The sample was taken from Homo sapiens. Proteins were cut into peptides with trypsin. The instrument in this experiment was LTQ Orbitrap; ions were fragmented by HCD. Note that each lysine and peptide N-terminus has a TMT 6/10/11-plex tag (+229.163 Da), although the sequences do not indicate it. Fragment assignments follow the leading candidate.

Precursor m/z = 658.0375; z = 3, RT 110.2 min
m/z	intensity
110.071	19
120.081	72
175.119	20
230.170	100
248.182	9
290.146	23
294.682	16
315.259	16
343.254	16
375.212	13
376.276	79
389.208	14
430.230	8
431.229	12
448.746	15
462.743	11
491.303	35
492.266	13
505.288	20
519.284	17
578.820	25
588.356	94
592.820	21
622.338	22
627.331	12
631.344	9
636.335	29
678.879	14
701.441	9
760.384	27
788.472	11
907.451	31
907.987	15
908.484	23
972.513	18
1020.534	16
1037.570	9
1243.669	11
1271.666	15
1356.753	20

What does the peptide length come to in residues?
Residue count: 12.

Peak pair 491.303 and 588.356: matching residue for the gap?
Spacing 97.053 -> proline (P), residue mass 97.053.

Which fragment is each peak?
y1 at 376.28; y2 at 491.30; y3 at 588.36; y3++ at 294.68; y4 at 701.44; y5 at 788.47; b2 at 492.27; b4++ at 389.21; b5++ at 462.74; b6 at 1037.57; b6++ at 519.28; b7++ at 592.82; b8 at 1271.67; b8++ at 636.34; b3-NH3 at 631.34; b4-NH3 at 760.38; b5-NH3 at 907.45; b6-NH3 at 1020.53; b8-H2O++ at 627.33; a8 at 1243.67; imm F at 120.08; whole tag at 230.17

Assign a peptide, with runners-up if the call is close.
FDREFLFSLPDK
Reliability: 0.99
Other possibilities: none found

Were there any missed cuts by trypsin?
1, after R3.

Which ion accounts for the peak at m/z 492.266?
What appears at m/z 492.266 is b2, namely the first 2 residues (FD), charge 1+.

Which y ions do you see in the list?
y1, y2, y3, y4 and y5.

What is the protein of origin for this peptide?
ATPase family AAA domain-containing protein 2 (ATAD2, Q6PL18), residues 590 to 601.